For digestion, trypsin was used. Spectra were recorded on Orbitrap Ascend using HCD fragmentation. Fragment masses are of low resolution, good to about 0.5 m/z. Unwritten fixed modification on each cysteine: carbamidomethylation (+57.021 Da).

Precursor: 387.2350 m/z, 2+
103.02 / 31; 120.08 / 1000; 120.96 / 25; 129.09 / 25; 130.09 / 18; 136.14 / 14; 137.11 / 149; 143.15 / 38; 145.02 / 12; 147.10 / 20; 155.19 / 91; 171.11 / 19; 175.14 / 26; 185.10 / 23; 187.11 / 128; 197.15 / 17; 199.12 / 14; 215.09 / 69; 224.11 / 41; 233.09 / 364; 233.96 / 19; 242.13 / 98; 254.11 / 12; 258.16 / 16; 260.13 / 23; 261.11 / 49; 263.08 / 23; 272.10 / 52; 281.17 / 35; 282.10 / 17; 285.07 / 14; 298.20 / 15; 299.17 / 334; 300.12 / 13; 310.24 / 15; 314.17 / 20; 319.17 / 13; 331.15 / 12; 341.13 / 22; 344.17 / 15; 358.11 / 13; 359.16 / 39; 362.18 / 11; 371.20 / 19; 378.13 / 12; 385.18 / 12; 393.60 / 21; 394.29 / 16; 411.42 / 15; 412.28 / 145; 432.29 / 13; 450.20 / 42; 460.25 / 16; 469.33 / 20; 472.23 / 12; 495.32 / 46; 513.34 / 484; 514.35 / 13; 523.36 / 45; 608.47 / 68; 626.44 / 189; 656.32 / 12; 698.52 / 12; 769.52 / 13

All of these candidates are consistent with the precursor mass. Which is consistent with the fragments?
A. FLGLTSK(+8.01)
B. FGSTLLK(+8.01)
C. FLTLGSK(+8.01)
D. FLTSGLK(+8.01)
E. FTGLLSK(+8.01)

C fits best. Matched fragment ions of the b and y series: 6 for A, 6 for B, 9 for C, 7 for D and 5 for E.

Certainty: 0.99
Ions assigned: 155.19 -> y1, 242.13 -> y2, 299.17 -> y3, 412.28 -> y4, 513.34 -> y5, 626.44 -> y6, 261.11 -> b2, 137.11 -> y1-H2O, 224.11 -> y2-H2O, 281.17 -> y3-H2O, 495.32 -> y5-H2O, 608.47 -> y6-H2O, 233.09 -> a2